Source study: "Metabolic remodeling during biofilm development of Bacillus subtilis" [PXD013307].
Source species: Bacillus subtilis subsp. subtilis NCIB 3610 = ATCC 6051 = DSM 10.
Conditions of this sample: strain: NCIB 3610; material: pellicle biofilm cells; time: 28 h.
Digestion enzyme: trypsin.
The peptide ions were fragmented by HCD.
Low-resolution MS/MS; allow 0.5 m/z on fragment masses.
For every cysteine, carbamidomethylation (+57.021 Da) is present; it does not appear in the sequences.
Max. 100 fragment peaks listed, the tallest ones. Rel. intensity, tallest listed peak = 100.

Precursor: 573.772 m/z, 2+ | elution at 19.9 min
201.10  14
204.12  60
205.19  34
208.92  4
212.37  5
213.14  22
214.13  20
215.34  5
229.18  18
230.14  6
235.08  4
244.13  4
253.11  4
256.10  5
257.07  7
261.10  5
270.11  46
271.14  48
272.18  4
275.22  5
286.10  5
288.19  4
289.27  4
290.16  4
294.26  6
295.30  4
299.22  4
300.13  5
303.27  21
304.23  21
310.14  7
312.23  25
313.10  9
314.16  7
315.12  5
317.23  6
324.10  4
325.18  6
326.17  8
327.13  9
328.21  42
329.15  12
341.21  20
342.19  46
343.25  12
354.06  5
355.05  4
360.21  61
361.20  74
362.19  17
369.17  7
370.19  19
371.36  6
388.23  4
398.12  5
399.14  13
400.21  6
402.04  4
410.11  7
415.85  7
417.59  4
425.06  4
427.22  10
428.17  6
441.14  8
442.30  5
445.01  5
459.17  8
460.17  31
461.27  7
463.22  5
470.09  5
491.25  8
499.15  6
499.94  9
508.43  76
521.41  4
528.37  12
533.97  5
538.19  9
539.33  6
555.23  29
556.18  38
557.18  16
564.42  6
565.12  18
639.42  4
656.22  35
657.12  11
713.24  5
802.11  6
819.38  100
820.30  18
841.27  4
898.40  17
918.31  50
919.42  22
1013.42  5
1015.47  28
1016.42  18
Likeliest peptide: MPVYTNEHR
Conf.: 99%
Modified residues: none; Chemical formula: C49H75N15O15S; Calculated mass: 1145.5288 Da; Bond coverage: 7 of 8; Protein: Assimilatory nitrate reductase electron transfer subunit (nasB, P42433); Neutral mass: 1145.529 Da
Matched peaks: a2 = 201.10; b2 = 229.18; y2-H2O = 294.26; a3 = 300.13; b3-H2O = 310.14; y2 = 312.23; b3 = 328.21; y3 = 441.14; y7^2+ = 460.17; b4 = 491.25; y8^2+ = 508.43; y4-NH3 = 538.19; y4 = 555.23; y5 = 656.22; y5 isotope = 657.12; y6 = 819.38; y6 isotope = 820.30; y7 = 918.31; y7 isotope = 919.42; y8 = 1015.47; y8 isotope = 1016.42